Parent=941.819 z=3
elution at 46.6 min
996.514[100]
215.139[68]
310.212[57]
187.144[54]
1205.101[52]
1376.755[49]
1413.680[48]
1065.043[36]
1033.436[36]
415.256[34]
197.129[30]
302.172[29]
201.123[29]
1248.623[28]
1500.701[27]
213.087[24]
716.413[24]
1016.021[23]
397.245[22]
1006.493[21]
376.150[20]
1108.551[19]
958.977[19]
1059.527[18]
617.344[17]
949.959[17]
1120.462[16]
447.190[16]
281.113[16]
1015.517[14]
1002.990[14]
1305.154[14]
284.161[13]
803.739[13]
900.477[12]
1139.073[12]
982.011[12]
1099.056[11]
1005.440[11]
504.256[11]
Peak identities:
m/z 281.113: y2
m/z 996.514: y9
m/z 1376.755: y13
m/z 900.477: y18++
m/z 982.011: y19++
m/z 1099.056: y21++
m/z 1205.101: y23++
m/z 1248.623: y24++
m/z 1305.154: y25++
m/z 215.139: b2
m/z 415.256: b4
m/z 197.129: b2-H2O
m/z 310.212: b3-H2O
m/z 397.245: b4-H2O
m/z 1006.493: b9-H2O
m/z 187.144: a2
m/z 201.123: int. IS
m/z 213.087: int. PD
m/z 284.161: int. TIS-H2O
m/z 302.172: int. TIS
m/z 376.150: int. PDY
m/z 447.190: int. PDYA
m/z 504.256: int. PPHAT
m/z 617.344: int. PPHATL
Candidate sequences:
1) LTISPDYAYGATGHPGIIPPHATLVFD (0.90)
Calculated mass: 2822.4279 Da; Bonds covered: 9 of 26

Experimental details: Sample from Homo sapiens. Sample details: run type: fraction series; material: cell lysate tryptic digest; method: 2D SCX-RP UHPLC-MS/MS, short gradients; fraction: SCX 100 mM salt step. The experiment used HCD for fragmentation.